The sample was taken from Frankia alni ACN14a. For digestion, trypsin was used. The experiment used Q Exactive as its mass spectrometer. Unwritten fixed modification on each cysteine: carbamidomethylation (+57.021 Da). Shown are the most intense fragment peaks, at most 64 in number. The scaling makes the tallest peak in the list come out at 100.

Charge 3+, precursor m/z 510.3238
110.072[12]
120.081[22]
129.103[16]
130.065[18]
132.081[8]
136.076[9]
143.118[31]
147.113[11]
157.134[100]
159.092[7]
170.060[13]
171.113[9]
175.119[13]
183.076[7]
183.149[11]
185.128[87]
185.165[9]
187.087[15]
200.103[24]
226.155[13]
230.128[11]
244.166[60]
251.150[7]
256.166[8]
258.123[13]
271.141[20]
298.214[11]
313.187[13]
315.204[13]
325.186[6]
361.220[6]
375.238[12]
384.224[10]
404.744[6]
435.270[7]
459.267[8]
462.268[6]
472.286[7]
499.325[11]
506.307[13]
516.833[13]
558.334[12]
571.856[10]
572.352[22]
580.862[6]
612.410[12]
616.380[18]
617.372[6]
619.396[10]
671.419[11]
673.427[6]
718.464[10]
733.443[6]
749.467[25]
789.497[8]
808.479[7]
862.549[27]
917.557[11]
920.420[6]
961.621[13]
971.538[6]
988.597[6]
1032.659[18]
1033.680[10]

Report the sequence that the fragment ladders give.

Since the precursor at m/z 510.3238 has charge 3+, its neutral mass is 1527.950 Da.

From a start of water plus a proton (19.018), the y ions read from the C-terminal end:
y1 147.113: +128.095 = K
y2 244.166: +97.053 = P
y3 315.204: +71.038 = A
y5 499.325: +184.121 = a gap that may be A + L/I (this step gives no order)
y6 612.410: +113.085 = L/I
y7 749.467: +137.057 = H
y8 862.549: +113.082 = L/I
y9 961.621: +99.072 = V
y10 1032.659: +71.038 = A
Between the last y ion and the whole peptide (MH+): 496.30 = an unresolved gap

b ladder as read from the N-terminus, with a proton (1.007) as the base:
b2 185.128: +184.121 = a gap that may be A + L/I (this step gives no order)
b3 298.214: +113.086 = L/I
b 917.557: +619.343 = an unresolved gap

b 298.214 plus y 1032.659 differs from the neutral mass plus two protons by 199.09 = a gap that may be A + Q (this step gives no order)

Reading, N- to C-terminus: <184.121>L<199.09>AVLHL<184.121>APK (unresolved stretches are given as masses). Each L may be isoleucine.

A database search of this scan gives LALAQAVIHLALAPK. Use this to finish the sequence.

184.121 Da is LA, whose residues add up to 184.121.
199.09 Da is AQ, whose residues add up to 199.096.
184.121 Da is AL, whose residues add up to 184.121.
Total: 1527.950 Da calculated, 1527.950 Da from the precursor.

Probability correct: 99%
Annotated peaks: [(147.113, "y1"), (244.166, "y2"), (315.204, "y3"), (499.325, "y5"), (612.410, "y6"), (749.467, "y7"), (375.238, "y7²⁺"), (862.549, "y8"), (961.621, "y9"), (1032.659, "y10"), (516.833, "y10²⁺"), (580.862, "y11²⁺"), (616.380, "y12²⁺"), (185.128, "b2"), (298.214, "b3"), (917.557, "b9"), (129.103, "y1-H2O"), (226.155, "y2-H2O"), (572.352, "y11-NH3²⁺"), (157.134, "a2"), (143.118, "internal AV-CO"), (171.113, "internal AV"), (200.103, "internal AQ"), (251.150, "internal IH"), (256.166, "internal ALA"), (271.141, "internal AQA"), (313.187, "internal LAQ"), (384.224, "internal ALAQ"), (435.270, "internal IHLA"), (110.072, "immonium H")]
Probably mixed in: AWLWYHLVIGGGR/3 at m/z 509.95, with y1 175.119, b2 258.123, y5 459.267, y6 558.334, y7 671.419, y8 808.479, y9 971.538